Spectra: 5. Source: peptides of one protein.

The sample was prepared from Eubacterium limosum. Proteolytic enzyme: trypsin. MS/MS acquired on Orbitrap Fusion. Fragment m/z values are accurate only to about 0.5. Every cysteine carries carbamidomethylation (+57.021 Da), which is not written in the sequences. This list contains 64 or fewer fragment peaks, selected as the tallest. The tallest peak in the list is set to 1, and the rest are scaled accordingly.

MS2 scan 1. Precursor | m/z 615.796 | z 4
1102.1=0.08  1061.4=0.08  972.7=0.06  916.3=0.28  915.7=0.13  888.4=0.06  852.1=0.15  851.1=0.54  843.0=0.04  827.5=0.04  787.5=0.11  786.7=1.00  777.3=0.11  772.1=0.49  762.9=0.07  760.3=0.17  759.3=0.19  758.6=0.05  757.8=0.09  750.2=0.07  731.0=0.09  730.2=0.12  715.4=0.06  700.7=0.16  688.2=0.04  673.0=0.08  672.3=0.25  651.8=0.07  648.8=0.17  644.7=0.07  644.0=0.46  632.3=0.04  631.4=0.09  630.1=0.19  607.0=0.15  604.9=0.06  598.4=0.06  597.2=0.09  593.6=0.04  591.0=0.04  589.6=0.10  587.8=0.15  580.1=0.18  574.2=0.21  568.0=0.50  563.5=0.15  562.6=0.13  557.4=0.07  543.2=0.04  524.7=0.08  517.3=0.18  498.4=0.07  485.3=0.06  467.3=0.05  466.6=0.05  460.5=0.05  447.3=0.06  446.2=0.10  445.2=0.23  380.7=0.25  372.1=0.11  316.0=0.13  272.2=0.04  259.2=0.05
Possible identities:
1. ICDGQGEEGDIERLEELAEGIK [confident]
Assigned peaks: [(259.2, "y5++"), (445.2, "b8++ or y8++"), (517.3, "y5"), (524.7, "y14+++"), (568.0, "y15+++"), (574.2, "b5"), (587.8, "b11++"), (644.0, "y11++"), (700.7, "y12++"), (730.2, "b13++"), (757.8, "y13++"), (759.3, "y7"), (786.7, "y14++"), (851.1, "y15++"), (888.4, "y8"), (915.7, "y16++"), (916.3, "b16++"), (972.7, "b17++"), (1061.4, "b10")]

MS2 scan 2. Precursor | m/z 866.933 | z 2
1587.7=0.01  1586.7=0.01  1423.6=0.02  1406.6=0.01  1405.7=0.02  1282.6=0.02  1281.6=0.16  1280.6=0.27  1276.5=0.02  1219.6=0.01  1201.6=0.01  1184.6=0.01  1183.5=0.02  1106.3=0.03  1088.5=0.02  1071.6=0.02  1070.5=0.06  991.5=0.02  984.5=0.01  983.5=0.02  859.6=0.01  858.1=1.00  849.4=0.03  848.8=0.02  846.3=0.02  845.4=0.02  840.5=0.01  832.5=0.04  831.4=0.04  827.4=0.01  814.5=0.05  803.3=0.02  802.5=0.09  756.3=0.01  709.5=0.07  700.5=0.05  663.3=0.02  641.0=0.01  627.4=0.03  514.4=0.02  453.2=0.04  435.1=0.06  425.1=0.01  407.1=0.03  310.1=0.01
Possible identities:
1. EGEHPLSINELGFYK [confident]
Assigned peaks: [(310.1, "y2"), (435.1, "b4-H2O"), (453.2, "b4"), (627.4, "y5"), (663.3, "b6"), (700.5, "y12-H2O++"), (709.5, "y12++"), (756.3, "y6"), (802.5, "y14++"), (845.4, "b8-H2O"), (846.3, "b8-NH3"), (858.1, "parent-H2O++"), (1070.5, "y9"), (1071.6, "y9 iso1"), (1183.5, "y10"), (1184.6, "y10 iso1"), (1201.6, "b11-H2O"), (1219.6, "b11"), (1276.5, "b12"), (1280.6, "y11"), (1281.6, "y11 iso1"), (1405.7, "b13-H2O"), (1423.6, "b13")]

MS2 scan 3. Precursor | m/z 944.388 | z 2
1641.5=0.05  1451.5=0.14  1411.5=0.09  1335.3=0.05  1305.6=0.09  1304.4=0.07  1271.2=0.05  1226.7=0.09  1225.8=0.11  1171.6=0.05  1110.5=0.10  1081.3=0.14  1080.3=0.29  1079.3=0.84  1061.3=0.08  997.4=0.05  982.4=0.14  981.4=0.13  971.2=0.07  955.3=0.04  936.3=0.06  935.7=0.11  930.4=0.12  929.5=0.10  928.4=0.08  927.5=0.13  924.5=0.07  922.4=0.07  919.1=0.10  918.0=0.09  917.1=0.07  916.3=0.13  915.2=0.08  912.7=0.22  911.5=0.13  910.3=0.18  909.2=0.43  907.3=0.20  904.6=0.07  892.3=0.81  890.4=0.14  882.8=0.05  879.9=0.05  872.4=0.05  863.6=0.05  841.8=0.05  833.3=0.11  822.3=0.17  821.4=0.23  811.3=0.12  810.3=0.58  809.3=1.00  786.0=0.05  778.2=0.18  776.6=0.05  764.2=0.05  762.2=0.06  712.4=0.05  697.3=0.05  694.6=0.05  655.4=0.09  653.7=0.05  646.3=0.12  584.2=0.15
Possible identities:
1. FVACNADEGDPGAFM[+15.9949]DR [confident]
Assigned peaks: [(584.2, "y4"), (646.3, "b6-NH3"), (655.4, "y5"), (712.4, "y6"), (778.2, "b7"), (809.3, "y7"), (810.3, "y7 iso1"), (821.4, "y15++"), (907.3, "b8"), (924.5, "y8"), (935.7, "parent-H2O++"), (981.4, "y9"), (1061.3, "b10-H2O"), (1079.3, "b10"), (1080.3, "b10 iso1"), (1110.5, "y10"), (1304.4, "b13"), (1451.5, "b14"), (1641.5, "y15")]

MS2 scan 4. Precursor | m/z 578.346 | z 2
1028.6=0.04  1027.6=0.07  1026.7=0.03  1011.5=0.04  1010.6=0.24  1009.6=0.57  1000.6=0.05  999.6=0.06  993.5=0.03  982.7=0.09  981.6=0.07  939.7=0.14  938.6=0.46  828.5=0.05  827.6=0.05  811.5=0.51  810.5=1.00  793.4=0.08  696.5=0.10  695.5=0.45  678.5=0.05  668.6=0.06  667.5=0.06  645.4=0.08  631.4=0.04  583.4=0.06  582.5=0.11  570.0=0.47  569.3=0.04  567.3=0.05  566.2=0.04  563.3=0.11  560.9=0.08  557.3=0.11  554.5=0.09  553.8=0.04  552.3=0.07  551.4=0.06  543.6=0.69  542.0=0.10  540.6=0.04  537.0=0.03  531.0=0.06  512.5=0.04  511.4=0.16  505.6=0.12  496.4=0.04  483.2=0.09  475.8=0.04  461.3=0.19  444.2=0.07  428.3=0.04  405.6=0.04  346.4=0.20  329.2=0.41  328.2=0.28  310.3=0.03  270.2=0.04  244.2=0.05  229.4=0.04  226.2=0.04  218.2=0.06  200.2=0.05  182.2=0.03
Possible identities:
1. RLQIAIDQAK [confident]
Assigned peaks: [(200.2, "y2-H2O"), (218.2, "y2"), (270.2, "b2"), (328.2, "y3-H2O"), (346.4, "y3"), (444.2, "y4-NH3"), (461.3, "y4"), (483.2, "a4"), (505.6, "b9++"), (511.4, "b4"), (512.5, "b4 iso1"), (557.3, "y5-NH3"), (582.5, "b5"), (645.4, "y6"), (667.5, "a6"), (678.5, "b6-NH3"), (695.5, "b6"), (696.5, "b6 iso1"), (793.4, "b7-NH3"), (810.5, "b7"), (811.5, "b7 iso1"), (938.6, "b8"), (939.7, "b8 iso1"), (999.6, "y9"), (1009.6, "b9"), (1010.6, "b9 iso1")]

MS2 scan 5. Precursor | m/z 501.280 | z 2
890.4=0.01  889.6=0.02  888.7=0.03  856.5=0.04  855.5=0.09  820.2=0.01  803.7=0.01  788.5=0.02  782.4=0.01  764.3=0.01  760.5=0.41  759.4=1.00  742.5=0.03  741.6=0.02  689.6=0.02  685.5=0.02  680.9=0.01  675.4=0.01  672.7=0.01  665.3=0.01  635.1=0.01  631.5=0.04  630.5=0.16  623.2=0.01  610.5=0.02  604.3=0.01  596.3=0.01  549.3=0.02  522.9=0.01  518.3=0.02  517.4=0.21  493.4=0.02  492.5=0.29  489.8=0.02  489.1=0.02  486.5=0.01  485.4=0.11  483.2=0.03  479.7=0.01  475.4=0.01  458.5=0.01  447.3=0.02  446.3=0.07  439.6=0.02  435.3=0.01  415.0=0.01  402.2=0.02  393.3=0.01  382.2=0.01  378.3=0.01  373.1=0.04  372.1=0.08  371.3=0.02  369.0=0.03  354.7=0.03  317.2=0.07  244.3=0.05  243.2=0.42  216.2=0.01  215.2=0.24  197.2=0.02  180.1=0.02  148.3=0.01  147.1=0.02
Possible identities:
1. LEELAEGIK [confident]
Assigned peaks: [(215.2, "a2"), (243.2, "b2"), (317.2, "y3"), (446.3, "y4"), (447.3, "y4 iso1"), (485.4, "b4"), (486.5, "b4 iso1"), (492.5, "parent-H2O++"), (517.4, "y5"), (518.3, "y5 iso1"), (630.5, "y6"), (631.5, "y6 iso1"), (685.5, "b6"), (759.4, "y7"), (760.5, "y7 iso1"), (855.5, "b8"), (856.5, "b8 iso1"), (888.7, "y8")]

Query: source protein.
NADH dehydrogenase (B2M23_11930, A0AAC9QUJ7).

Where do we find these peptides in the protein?
EGEHPLSINELGFYK (99-113), FVACNADEGDPGAFMDR (192-208), RLQIAIDQAK (248-257), ICDGQGEEGDIERLEELAEGIK (477-498), LEELAEGIK (490-498).

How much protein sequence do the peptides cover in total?
Of the 599 residues in the protein, the peptides cover 64, or 11%.